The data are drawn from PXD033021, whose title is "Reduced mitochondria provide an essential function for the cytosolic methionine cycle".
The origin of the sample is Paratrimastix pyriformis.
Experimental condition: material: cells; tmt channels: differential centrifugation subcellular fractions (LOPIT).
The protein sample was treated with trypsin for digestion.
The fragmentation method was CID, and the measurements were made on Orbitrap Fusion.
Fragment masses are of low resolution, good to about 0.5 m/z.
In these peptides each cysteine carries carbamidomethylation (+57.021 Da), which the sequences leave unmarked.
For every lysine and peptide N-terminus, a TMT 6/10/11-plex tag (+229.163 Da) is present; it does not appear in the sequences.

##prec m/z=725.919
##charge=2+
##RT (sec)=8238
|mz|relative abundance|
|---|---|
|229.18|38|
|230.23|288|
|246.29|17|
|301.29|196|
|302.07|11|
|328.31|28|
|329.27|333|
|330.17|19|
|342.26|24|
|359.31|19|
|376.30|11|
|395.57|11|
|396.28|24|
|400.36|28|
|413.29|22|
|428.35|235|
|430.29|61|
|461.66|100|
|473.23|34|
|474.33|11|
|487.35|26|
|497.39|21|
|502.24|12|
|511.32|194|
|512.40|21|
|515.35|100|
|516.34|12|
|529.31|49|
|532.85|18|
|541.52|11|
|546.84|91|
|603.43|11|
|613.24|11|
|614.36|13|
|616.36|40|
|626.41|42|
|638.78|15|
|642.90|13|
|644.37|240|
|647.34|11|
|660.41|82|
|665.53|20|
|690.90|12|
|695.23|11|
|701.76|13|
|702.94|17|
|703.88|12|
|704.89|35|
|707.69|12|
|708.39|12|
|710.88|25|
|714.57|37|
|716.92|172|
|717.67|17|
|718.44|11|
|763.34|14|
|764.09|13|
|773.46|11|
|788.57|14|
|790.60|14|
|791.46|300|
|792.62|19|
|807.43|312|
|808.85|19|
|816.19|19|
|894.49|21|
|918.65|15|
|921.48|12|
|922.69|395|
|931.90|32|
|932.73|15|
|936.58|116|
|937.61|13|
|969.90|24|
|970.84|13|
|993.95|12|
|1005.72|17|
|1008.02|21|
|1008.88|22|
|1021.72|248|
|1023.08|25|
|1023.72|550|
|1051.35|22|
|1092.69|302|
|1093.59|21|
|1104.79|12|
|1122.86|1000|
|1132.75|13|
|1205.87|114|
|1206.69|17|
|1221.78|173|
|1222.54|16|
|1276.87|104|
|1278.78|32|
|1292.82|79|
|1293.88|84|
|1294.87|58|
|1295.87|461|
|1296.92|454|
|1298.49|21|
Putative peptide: VVSEFMVALAR, 99%
Modified residues: only the fixed ones
Chemical formula: C63[13C]4H112N15[15N]O17S
Calculated mass: 1449.8217 Da
Intensity explained: 64%
Backbone bonds with an ion: 10 of 10
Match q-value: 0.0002
Protein match: Eukaryotic translation initiation factor 3 subunit L (PAPYR_6321, A0ABQ8UFM6)
Residues: 24-34
Species: Paratrimastix pyriformis
Peak assignments:
* 430.29 = y4
* 529.31 = y5
* 660.41 = y6
* 807.43 = y7
* 936.58 = y8
* 1023.72 = y9
* 1122.86 = y10
* 329.27 = b1
* 428.35 = b2
* 515.35 = b3
* 644.37 = b4
* 791.46 = b5
* 922.69 = b6
* 1021.72 = b7
* 1092.69 = b8
* 1205.87 = b9
* 1276.87 = b10
* 229.18 = y2-NH3
* 342.26 = y3-NH3
* 413.29 = y4-NH3
* 497.39 = b3-H2O
* 626.41 = b4-H2O
* 301.29 = a1
* 400.36 = a2
* 487.35 = a3
* 616.36 = a4
* 894.49 = a6
* 716.92 = parent-H2O^2
* 516.34 = b3+i
* 792.62 = b5+i
* 937.61 = y8+i
* 1093.59 = b8+i
* 1206.69 = b9+i